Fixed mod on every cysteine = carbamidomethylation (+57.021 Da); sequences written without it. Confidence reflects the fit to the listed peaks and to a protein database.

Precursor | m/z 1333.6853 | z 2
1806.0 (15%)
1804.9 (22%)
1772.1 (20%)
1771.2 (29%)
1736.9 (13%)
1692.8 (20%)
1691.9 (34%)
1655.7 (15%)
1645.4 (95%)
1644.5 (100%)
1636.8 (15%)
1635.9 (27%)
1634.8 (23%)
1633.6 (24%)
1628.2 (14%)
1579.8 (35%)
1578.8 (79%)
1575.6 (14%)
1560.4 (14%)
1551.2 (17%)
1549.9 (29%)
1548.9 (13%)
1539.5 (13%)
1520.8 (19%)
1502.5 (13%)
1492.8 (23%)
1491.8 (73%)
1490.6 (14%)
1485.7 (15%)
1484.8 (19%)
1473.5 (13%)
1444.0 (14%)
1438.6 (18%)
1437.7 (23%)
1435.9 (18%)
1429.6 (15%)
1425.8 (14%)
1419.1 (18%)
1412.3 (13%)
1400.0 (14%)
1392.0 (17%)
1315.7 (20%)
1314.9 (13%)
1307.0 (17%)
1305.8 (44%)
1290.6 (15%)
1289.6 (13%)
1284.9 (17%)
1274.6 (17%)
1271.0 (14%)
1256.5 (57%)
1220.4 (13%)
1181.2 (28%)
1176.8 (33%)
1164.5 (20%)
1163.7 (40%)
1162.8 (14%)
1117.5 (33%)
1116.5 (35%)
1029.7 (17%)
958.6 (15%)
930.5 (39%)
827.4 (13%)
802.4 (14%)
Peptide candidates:
- QVLYGATELLSGEEFVQQLSELGR, highly likely, 90%
Calculated monoisotopic mass: 2665.3599 Da
Precursor mass error: -1.4 ppm
Intensity explained: 35%
Bond coverage: 11 of 23
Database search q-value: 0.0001
Order taken from the database: Q1-V2, Y4-E8, G12-E13, Q18-R24
Identified fragments: 802.4: y7 | 930.5: y8 | 1029.7: y9 | 1176.8: y10 | 1305.8: y11 | 1491.8: y13 | 1578.8: y14 | 1691.9: y15 | 1804.9: y16 | 1163.7: y21^2+ | 1220.4: y22^2+ | 1736.9: b16 | 958.6: b9-NH3 or y17-H2O^2+ | 1307.0: y11 13C | 1492.8: y13 13C | 1579.8: y14 13C | 1692.8: y15 13C | 1806.0: y16 13C

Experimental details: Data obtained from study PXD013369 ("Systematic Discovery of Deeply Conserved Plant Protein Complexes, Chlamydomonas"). The specimen is from Chlamydomonas reinhardtii. Experimental condition: run type: fraction series; material: whole cells; fraction: 50. The protease used was trypsin. Tandem mass spectra were obtained by CID. Fragment masses are of low resolution, good to about 0.5 m/z.